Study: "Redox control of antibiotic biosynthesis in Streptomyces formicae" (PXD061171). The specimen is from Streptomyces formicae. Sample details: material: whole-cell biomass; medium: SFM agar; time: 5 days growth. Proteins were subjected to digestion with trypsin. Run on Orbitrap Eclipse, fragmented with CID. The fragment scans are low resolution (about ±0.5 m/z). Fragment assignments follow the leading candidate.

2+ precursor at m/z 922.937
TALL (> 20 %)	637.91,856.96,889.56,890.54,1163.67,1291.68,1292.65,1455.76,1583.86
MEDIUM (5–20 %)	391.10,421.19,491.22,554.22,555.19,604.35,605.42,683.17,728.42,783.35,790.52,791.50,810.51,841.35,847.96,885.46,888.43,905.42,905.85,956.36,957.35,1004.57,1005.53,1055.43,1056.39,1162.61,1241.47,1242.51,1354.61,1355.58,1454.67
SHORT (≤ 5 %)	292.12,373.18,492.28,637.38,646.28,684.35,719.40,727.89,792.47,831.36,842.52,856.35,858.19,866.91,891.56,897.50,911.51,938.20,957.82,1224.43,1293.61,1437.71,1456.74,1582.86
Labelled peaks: y3 (391.10), y4 (554.22), y5 (683.17), y7 (841.35), y8 (956.36), y9 (1055.43), y10 (1241.47), y11 (1354.61), b1 (491.22), b2 (604.35), b3 (790.52), b4 (889.56), b5 (1004.57), b7 (1162.61), b8 (1291.68), b9 (1454.67), b10 (1582.86), y3-H2O (373.18), y10-NH3 (1224.43), b9-NH3 (1437.71), b1 13C (492.28), y4 13C (555.19), b2 13C (605.42), y7 13C (842.52)
First choice: [TMTpro]-WLWVDGTEYQED (99%)
Molecular formula: C79[13C]7H118N16[15N]2O27; Calculated monoisotopic mass: 1843.8589 Da; Share of listed intensity explained: 32%; Cleavages seen: 9 of 11; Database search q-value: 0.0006; Taxon: Streptomyces formicae; Stretches of unproven order: G6-T7, E11-D12